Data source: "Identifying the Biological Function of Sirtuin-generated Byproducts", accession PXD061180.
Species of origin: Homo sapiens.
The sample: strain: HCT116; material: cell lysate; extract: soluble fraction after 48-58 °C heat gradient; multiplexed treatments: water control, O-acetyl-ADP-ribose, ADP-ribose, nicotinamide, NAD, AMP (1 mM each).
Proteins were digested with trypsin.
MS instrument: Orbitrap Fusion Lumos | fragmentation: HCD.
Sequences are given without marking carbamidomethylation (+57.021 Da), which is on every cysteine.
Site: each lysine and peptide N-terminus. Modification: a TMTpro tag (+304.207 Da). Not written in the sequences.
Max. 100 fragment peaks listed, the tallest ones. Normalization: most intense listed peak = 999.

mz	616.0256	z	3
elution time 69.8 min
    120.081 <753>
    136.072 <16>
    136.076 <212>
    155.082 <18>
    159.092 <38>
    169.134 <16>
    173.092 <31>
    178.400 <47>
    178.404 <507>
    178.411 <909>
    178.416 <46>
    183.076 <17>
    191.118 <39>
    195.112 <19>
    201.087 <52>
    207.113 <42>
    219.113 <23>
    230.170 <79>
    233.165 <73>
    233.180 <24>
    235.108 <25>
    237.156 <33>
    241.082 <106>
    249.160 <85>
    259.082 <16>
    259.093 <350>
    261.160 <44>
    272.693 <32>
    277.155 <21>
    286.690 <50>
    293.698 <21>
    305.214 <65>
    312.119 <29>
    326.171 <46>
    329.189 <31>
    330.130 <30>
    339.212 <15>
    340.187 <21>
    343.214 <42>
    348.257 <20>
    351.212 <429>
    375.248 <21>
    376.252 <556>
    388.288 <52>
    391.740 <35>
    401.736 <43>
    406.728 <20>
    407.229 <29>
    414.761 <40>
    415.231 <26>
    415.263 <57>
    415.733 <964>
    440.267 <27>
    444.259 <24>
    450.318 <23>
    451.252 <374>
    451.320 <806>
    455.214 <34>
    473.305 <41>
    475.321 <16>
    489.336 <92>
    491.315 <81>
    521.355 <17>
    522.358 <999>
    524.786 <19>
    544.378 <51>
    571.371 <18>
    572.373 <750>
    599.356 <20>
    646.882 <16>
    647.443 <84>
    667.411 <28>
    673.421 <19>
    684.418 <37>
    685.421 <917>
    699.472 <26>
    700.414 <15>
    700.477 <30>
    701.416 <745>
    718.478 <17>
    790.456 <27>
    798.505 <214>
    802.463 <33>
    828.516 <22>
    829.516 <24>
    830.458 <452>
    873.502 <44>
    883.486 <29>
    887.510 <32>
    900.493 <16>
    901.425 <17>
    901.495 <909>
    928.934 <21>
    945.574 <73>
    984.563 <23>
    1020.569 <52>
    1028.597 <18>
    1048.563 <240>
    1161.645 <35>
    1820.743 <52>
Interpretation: APVEEAFLYAK
ID confidence: confident, 99%
Modified residues: only the fixed ones
Formula: C75[13C]14H138N14[15N]4O23
Calculated mass: 1845.0533 Da
Mass error: +0.9 ppm
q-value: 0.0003
Measured neutral mass: 1845.055 Da
Order taken from the database: none
Interpreted peaks: 120.08 [Imm-F]; 136.08 [Imm-Y]; 173.09 [int EA-CO]; 183.08 [int EA-H2O]; 191.12 [int AF-CO]; 201.09 [int EA]; 207.11 [int YA-CO]; 219.11 [int AF]; 233.17 [int FL-CO]; 235.11 [int YA]; 241.08 [int EE-H2O]; 249.16 [int LY-CO]; 259.09 [int EE]; 261.16 [int FL]; 277.16 [int LY]; 305.21 [whole tag]; 312.12 [int EEA-H2O]; 326.17 [int PVE]; 330.13 [int EEA]; 343.21 [y3^2]; 348.26 [a1]; 376.25 [b1]; 451.32 [y1]; 455.21 [int PVEE]; 473.31 [b2]; 522.36 [y2]; 544.38 [a3]; 572.37 [b3]; 667.41 [y3-H2O]; 673.42 [a4]; 685.42 [y3]; 701.42 [b4]; 798.51 [y4]; 802.46 [a5]; 830.46 [b5]; 873.50 [a6]; 883.49 [b6-H2O]; 901.50 [b6]; 945.57 [y5]; 1020.57 [a7]; 1048.56 [b7]; 1161.65 [b8]